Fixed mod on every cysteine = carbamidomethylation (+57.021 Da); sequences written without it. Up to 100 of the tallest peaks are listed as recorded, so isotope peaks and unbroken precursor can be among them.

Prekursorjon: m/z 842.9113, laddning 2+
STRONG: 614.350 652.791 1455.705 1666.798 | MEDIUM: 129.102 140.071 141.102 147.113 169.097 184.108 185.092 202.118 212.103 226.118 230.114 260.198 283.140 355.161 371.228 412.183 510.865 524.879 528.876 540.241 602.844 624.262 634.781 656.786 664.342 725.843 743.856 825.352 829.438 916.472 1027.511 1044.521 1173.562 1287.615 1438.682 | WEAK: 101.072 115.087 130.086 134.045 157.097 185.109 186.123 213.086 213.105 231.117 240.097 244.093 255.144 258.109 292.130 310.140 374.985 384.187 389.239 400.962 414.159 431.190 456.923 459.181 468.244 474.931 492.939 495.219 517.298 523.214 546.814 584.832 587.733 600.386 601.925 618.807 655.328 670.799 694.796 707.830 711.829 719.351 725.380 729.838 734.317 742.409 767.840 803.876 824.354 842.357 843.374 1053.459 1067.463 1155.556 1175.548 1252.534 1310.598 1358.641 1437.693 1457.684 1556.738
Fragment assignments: 147.11: y1 +K, 260.20: y2 +L, 389.24: y3 +E, 517.30: y4 +Q, 614.35: y5 +P, 742.41: y6 +Q, 829.44: y7 +S, 916.47: y8 +S, 1044.52: y9 +Q, 1173.56: y10 +E, 1287.62: y11 +N, 1358.64: y12 +A, 1455.71: y13 +P, 1556.74: y14 +T, 230.11: b2 +QT, 129.10: y1-H2O, 130.09: y1-NH3, 371.23: y3-H2O, 725.38: y6-NH3, 1027.51: y9-NH3, 1155.56: y10-H2O, 1437.69: y13-H2O, 1438.68: y13-NH3, 719.35: y13-H2O²⁺, 212.10: b2-H2O, 213.09: b2-NH3, 310.14: b3-NH3, 495.22: b5-NH3, 624.26: b6-NH3, 1053.46: b10-H2O, 101.07: a1, 202.12: a2, 141.10: internal-PA-CO, 169.10: internal-PA, 226.12: internal-QP, 240.10: internal-EQ-H2O, 244.09: internal-NE, 258.11: internal-EQ, 283.14: internal-PAN, 355.16: internal-PQE, 384.19: internal-TPAN, 412.18: internal-PANE, 431.19: internal-QSSQ, 459.18: internal-NEQS, 468.24: internal-PQEL, 540.24: internal-PANEQ, 213.11: b2-H2O+i, 231.12: b2+i
Interpretation: QTPANEQSSQPQELK
Confidence in the match: 99%
Runners-up: none
Modified residues: none
Chemical formula: C69H113N21O28
Intensity explained: 59%
Bonds covered: 14 of 14
Taxon: Danio rerio
Precursor neutral mass: 1683.808 Da

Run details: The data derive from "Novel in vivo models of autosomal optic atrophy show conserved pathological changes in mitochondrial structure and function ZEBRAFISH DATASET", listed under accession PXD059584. In terms of species, the sample is from Danio rerio. The sample: material: larval heads. Peptides were produced with trypsin as the protease. Tandem mass spectra were obtained on Q Exactive. These are deconvoluted peaks, so an ion of higher charge, the precursor included, can appear at its 1+ m/z.